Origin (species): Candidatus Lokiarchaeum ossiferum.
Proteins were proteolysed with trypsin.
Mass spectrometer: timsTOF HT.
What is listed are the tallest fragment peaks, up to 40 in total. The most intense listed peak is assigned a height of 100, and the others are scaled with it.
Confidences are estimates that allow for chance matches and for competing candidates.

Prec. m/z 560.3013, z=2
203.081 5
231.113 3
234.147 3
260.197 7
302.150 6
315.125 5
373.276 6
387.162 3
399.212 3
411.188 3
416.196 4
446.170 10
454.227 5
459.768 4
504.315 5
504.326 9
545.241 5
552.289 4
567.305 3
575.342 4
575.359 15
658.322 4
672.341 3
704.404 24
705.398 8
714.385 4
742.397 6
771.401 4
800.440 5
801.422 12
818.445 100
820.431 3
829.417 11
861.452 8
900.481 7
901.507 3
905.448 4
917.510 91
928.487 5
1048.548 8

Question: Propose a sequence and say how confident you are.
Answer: AMVNEAMLLK (confidence 99%)

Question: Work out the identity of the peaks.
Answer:
m/z 203.081: b2
m/z 260.197: y2
m/z 302.150: b3
m/z 373.276: y3
m/z 416.196: b4
m/z 446.170: internal-NEAM
m/z 504.326: y4
m/z 545.241: b5
m/z 575.359: y5
m/z 704.404: y6
m/z 800.440: y7-H2O
m/z 801.422: y7-NH3
m/z 818.445: y7
m/z 900.481: y8-NH3
m/z 917.510: y8
m/z 1048.548: y9

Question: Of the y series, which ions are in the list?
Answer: y2, y3, y4, y5, y6, y7, y8 and y9.

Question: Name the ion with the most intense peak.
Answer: Peak at m/z 818.445, assigned y7: the last 7 residues (NEAMLLK), charge 1+.